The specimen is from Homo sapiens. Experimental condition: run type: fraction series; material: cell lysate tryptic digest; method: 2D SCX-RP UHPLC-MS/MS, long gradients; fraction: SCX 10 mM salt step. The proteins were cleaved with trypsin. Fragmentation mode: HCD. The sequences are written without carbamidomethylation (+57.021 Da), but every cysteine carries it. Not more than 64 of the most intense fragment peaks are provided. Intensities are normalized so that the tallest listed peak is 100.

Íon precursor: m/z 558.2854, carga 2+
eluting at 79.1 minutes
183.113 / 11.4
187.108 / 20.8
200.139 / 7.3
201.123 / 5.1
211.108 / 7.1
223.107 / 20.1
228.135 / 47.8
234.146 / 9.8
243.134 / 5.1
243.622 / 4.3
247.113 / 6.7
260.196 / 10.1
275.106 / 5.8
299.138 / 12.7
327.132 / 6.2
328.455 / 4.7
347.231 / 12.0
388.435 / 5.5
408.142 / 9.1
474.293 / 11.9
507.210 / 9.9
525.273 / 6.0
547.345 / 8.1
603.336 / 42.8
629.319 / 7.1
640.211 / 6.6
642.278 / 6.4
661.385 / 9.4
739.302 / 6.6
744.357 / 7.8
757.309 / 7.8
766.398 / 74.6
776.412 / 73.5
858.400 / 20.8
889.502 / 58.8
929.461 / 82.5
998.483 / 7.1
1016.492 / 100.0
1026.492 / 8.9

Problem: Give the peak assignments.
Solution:
ion	m/z
y2 +IK	260.20
y4 +N(deam)V	474.29
y5 +E	603.34
y6 +Y	766.40
y7 +Y	929.46
y8 +S	1016.49
b2 +VS	187.11
b5 +YYE	642.28
b6 +N(deam)	757.31
y8-18	998.48
internal-YY-28	299.14
internal-YY	327.13
internal-YEN(deam)	408.14
internal-YEN(deam)V	507.21

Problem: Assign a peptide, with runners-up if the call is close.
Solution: VSYYEN(deam)VIK
Match probability: 0.99
Runners-up: none

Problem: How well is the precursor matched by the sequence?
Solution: Theoretical m/z = 558.2846, thus error = +1.4 ppm.

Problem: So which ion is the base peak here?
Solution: Peak m/z 1016.492 -> y8: the last 8 residues (SYYENVIK), charge 1+.

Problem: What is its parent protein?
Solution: Tyrosine--tRNA ligase, cytoplasmic (YARS1, P54577), residues 94 to 102.

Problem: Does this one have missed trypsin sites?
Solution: Missed cleavages: none.